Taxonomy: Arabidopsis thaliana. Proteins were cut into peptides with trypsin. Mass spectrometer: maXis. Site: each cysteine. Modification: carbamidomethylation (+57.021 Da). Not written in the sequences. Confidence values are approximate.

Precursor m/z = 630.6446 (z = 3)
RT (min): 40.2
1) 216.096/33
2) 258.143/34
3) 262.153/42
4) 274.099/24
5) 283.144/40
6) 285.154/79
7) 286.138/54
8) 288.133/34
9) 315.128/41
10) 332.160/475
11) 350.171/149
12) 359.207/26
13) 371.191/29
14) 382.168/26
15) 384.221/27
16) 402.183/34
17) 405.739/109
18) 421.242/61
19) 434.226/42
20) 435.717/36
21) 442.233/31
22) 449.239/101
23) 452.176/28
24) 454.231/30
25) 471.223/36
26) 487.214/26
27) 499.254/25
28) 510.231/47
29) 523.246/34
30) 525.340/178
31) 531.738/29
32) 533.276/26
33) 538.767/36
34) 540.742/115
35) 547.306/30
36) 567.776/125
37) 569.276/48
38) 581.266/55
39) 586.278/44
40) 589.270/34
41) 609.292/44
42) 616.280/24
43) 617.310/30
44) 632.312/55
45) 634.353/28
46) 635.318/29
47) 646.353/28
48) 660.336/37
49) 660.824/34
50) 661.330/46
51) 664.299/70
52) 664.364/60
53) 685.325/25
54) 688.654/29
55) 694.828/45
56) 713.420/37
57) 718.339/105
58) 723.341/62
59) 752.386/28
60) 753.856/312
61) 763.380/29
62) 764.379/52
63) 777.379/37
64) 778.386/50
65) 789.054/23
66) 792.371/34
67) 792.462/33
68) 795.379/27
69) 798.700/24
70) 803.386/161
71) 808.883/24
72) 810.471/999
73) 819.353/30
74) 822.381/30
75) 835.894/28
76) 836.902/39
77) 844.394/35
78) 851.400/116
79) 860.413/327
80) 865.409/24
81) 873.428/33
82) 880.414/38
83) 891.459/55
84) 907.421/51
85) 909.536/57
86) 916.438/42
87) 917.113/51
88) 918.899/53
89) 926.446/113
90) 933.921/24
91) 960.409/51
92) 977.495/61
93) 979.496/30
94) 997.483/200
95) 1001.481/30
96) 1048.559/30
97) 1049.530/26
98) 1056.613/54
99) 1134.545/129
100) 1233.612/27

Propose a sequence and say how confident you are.
AVNVADSVHAYSEITGEK
Reliability: high, 99%
Not ruled out: none

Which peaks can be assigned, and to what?
258.143,y2-H2O
285.154,b3
286.138,int. VAD
384.221,b4
434.226,y4
499.254,y9(2+)
547.306,y5
567.776,y10(2+)
617.310,y11(2+)
660.824,y12(2+)
661.330,y12(2+)+i
718.339,y13(2+)
753.856,y14(2+)
763.380,y7
803.386,y15(2+)
851.400,y16-H2O(2+)
860.413,y16(2+)
926.446,y8
997.483,y9
1134.545,y10
1233.612,y11
Probably mixed in: TTFVPSTPPALK [z=2] - b3 350.171, b4 449.239, y5 525.340, y7 713.420, y8 810.471, y9 909.536, y10 1056.613